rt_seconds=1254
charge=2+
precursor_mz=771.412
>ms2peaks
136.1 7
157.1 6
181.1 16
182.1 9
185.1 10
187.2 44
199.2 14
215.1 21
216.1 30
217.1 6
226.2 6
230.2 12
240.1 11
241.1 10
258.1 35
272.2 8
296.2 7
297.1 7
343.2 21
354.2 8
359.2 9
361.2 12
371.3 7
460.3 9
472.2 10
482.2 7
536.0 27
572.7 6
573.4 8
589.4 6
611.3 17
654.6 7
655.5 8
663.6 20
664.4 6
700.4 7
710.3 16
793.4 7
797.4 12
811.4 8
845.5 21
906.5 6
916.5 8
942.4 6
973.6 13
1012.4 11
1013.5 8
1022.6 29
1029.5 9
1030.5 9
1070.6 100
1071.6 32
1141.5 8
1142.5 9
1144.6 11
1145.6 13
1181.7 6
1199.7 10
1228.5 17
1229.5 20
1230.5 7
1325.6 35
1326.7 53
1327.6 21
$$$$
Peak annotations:
ion	m/z
y3	361.2
y4	460.3
y5	589.4
y8	845.5
y9	916.5
y10	973.6
y11	1070.6
y11^2	536.0
y12	1199.7
b2	215.1
b3	343.2
b4	472.2
y6-NH3	700.4
y13-H2O^2	655.5
a2	187.2
a9	797.4
y11 13C	1071.6
Peptide matches: {"TLQEPGAGAQEVTLK": "confident"}
Explained intensity: 38%; Bonds covered: 9 of 14; Residues whose order the peaks leave open: T1-L2, G8-Q10, T13-K15

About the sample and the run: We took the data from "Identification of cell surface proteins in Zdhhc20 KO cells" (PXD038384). Species of origin: Mus musculus. Conditions of this sample: material: pancreatic cancer cells; genotype: wild type (parental); extract: cell surface biotinylation enrichment. Digestion: trypsin. How were the spectra acquired? On Orbitrap Fusion Lumos, using HCD. The fragment scans are low resolution (about ±0.5 m/z).